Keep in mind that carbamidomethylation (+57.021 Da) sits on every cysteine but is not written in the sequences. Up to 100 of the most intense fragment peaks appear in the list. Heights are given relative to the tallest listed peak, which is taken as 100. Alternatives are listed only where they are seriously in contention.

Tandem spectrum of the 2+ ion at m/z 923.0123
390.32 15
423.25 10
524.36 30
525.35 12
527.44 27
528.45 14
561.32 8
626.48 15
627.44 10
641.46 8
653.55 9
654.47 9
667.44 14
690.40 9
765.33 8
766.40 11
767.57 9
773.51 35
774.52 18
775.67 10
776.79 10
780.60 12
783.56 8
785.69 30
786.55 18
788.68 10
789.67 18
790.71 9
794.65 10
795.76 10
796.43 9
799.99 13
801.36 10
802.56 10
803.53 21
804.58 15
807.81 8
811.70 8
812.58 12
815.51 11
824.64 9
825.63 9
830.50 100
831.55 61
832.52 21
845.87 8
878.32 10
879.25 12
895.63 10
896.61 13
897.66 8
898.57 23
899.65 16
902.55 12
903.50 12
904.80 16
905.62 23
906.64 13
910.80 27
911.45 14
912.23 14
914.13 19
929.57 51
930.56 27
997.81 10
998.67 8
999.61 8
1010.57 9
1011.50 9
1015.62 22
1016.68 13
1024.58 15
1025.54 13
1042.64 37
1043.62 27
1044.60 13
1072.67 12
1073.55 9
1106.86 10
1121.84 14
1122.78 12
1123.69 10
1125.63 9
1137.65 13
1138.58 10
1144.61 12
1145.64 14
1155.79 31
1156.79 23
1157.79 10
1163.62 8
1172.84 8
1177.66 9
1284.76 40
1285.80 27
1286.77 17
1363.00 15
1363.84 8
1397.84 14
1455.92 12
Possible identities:
  FQTAIELIVGFVHGSVK - 99%
Modified residues: none
Molecular formula: C87H137N21O23
Monoisotopic mass: 1844.0196 Da
Precursor error: -5.2 ppm
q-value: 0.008
Peak assignments:
390.32,y4
527.44,y5
561.32,b5
626.48,y6
690.40,b6
773.51,y7
774.52,y7 isotope
785.69,y15++
803.53,b7
830.50,y8
831.55,y8 isotope
898.57,b8-H2O
899.65,b8-H2O isotope
914.13,precursor-H2O++
929.57,y9
930.56,y9 isotope
1015.62,b9
1016.68,b9 isotope
1042.64,y10
1043.62,y10 isotope
1072.67,b10
1073.55,b10 isotope
1155.79,y11
1156.79,y11 isotope
1284.76,y12
1285.80,y12 isotope
1397.84,y13
1455.92,b13

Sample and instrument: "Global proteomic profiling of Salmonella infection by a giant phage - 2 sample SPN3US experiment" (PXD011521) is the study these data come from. The peptides come from proteins digested with trypsin. These spectra were measured on LTQ Orbitrap Velos. Fragment tolerance: 0.5 m/z.